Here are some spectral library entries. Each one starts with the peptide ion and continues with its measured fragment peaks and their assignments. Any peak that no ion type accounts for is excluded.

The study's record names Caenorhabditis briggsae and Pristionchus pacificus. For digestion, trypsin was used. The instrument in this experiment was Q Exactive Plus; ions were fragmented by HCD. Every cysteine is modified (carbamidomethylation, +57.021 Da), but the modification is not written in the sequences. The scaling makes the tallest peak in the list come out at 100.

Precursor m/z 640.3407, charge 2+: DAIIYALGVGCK
129.102 <12> y1-H2O
130.087 <6> y1-NH3
136.076 <21> imm. Y
143.118 <9> internal LG-CO
147.113 <15> y1
159.077 <12> a2
171.113 <5> internal LG
187.072 <40> b2
199.180 <19> internal II-CO
207.113 <8> internal YA-CO
227.175 <12> internal II
235.108 <7> internal YA
272.161 <22> a3
300.156 <100> b3
307.144 <10> y2
348.193 <6> internal IYA
364.166 <31> y3
413.241 <17> b4
463.229 <12> y4
520.257 <40> y5
633.340 <26> y6
647.342 <5> b6
704.376 <43> y7
867.440 <94> y8
980.524 <57> y9
Confidence in the match: 99%

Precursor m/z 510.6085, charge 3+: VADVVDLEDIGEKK
129.103 <23> y1-H2O
130.086 <7> y1-NH3
143.118 <100> a2
147.113 <18> y1
171.113 <69> b2
171.148 <12> internal VV-CO
187.072 <7> internal AD
187.108 <57> internal DV-CO
199.144 <8> internal VV
215.103 <60> internal DV
217.082 <11> internal ED-CO
227.066 <23> internal ED-H2O
245.077 <15> internal ED
275.208 <20> y2
286.140 <62> b3
314.172 <14> internal DVV
357.213 <11> a4
385.207 <13> b4
429.196 <6> internal DVVD
461.272 <24> y4
466.254 <11> y8^2
473.188 <6> internal DLED
523.772 <22> y9^2
573.307 <56> y10^2
599.304 <6> b6
622.841 <21> y11^2
680.354 <52> y12^2
689.381 <22> y6
715.872 <59> y13^2
818.425 <25> y7
931.504 <24> y8
1046.537 <70> y9
1145.607 <37> y10
Confidence in the match: 99%

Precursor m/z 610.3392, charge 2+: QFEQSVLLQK
86.097 <83> imm. L/I
101.072 <36> a1
102.055 <27> imm. E
120.081 <56> imm. F
129.103 <37> y1-H2O
130.086 <18> y1-NH3
147.113 <53> y1
248.139 <27> a2
257.161 <10> y2-H2O
258.145 <19> y2-NH3
259.109 <17> b2-NH3
275.172 <18> y2
388.150 <13> b3-NH3
388.255 <29> y3
405.177 <11> b3
501.341 <27> y4
600.407 <12> y5
601.333 <100> parent-H2O^2
687.440 <28> y6
814.410 <12> b7-H2O
815.492 <11> y7
944.536 <24> y8
Confidence in the match: 99%